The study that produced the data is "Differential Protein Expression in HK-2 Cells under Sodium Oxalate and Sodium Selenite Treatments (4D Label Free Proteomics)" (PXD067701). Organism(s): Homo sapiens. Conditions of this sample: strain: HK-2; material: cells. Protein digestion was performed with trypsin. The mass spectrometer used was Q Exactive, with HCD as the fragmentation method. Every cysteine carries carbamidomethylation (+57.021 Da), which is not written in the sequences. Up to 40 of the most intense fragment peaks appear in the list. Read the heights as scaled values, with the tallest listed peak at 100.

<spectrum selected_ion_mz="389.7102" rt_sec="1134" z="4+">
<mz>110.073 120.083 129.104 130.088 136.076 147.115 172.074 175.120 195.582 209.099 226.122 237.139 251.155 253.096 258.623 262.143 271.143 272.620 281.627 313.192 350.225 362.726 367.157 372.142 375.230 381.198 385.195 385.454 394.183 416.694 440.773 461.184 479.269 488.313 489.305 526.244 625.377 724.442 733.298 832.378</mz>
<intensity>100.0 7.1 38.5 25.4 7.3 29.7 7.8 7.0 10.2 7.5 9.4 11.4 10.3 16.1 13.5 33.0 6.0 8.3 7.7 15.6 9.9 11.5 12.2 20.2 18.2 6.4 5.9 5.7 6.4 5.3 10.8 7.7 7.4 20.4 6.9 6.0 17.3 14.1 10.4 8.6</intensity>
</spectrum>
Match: DHHATNGVVHLIDK, confident, 99%
Mods: none | Formula: C67H106N22O21 | Precursor mass error: +13.7 ppm | Bonds covered: 11 of 13 | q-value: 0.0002 | Precursor neutral mass: 1554.812 Da | Order not shown by the fragments: D1-H2, A4-T5
Ions assigned:
  110.07 imm(H)
  129.10 y1-H2O
  130.09 y1-NH3
  147.12 y1
  172.07 NG internal
  195.58 b3^2+
  237.14 VH internal
  251.16 HL internal
  253.10 b2
  262.14 y2
  271.14 NGV internal
  272.62 b5-H2O^2+
  281.63 b5^2+
  313.19 y5^2+
  350.23 VHL internal
  362.73 y6^2+
  367.16 b7^2+
  372.14 b3-H2O
  375.23 y3
  385.45 prec-NH3^4+
  416.69 b8^2+
  440.77 y8^2+
  479.27 HLID internal
  488.31 y4
  526.24 b10-NH3^2+
  625.38 y5
  724.44 y6
  832.38 b8